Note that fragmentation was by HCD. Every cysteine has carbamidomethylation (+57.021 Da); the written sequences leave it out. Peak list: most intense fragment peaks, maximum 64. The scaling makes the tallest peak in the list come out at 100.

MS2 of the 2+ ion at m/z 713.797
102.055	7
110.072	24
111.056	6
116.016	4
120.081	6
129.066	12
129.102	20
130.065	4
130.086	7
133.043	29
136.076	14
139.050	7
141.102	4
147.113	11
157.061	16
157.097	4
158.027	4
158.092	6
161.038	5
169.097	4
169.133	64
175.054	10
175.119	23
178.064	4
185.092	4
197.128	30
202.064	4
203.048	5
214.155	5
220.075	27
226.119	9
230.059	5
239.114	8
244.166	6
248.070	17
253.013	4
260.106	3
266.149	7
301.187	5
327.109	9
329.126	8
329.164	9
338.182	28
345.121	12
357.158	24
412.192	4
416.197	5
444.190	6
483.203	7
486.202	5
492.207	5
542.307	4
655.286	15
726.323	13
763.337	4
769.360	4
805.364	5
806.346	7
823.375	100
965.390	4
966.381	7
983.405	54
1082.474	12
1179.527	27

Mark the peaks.
175.12: y1 +R
338.18: y2 +Y
655.29: y5 +GME
726.32: y6 +A
823.38: y7 +P
412.19: y7++
983.41: y8 +C
492.21: y8++
1082.47: y9 +V
1179.53: y10 +P
248.07: b2 +CS
345.12: b3 +P
444.19: b4 +V
158.09: y1-NH3
805.36: y7-H2O
806.35: y7-NH3
965.39: y8-H2O
966.38: y8-NH3
483.20: y8-H2O++
230.06: b2-H2O
327.11: b3-H2O
133.04: a1
220.08: a2
416.20: a4
129.07: int AG
141.10: int PA-CO
157.10: int SP-CO
169.10: int PA
169.13: int PV-CO
185.09: int SP
197.13: int PV
226.12: int PAG
260.11: int VC
329.13: int CPA
357.16: int PVC
486.20: int PAGME
102.06: imm. E
136.08: imm. Y

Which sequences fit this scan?
* CSPVCPAGMEYR [0.99]

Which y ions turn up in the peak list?
y1, y2, y5, y6, y7, y8, y9 and y10.

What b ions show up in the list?
b2, b3 and b4.

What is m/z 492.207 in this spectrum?
The ion y8++ accounts for m/z 492.207: the last 8 residues (CPAGMEYR), charge 2+.

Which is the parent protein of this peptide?
von Willebrand factor (VWF, P04275), residues 291 to 302.